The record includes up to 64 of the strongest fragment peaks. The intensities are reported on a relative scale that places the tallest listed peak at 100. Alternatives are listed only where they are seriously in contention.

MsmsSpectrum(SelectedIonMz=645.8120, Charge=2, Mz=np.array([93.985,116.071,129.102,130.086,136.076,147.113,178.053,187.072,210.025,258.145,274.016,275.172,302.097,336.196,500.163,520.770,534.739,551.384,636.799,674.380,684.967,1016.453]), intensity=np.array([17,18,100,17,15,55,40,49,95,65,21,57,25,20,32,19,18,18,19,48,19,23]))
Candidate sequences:
  S(+27.99)ADTDVGKVDQK [20%]
  (+27.99)-SADTDVGKVDQK [20%]
  none of these [60%]
Peak annotations, assuming the first:
* 129.102 = y1-H2O
* 130.086 = y1-NH3
* 147.113 = y1
* 187.072 = b2
* 258.145 = y2-NH3
* 275.172 = y2
* 302.097 = b3
* 500.163 = b5-H2O
* 636.799 = prec-H2O^2+
* 674.380 = y6
* 1016.453 = b10

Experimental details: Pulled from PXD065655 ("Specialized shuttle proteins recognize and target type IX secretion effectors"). The biological material was derived from Flavobacterium johnsoniae. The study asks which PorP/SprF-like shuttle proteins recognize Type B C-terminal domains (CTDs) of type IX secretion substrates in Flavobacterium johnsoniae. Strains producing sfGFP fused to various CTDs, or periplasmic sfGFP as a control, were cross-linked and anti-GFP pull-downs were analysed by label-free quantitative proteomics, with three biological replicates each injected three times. Experimental condition: strain: CJ1827 (streptomycin-resistant derivative of ATCC 17061); material: cell lysate; medium: Casitone Yeast Extract (CYE); extract: anti-GFP co-immunoprecipitation after DSSO cross-linking. Cleaved with trypsin. MS instrument: Q Exactive Plus. Fragment peaks have been charge-reduced to 1+ wherever their charge could be determined.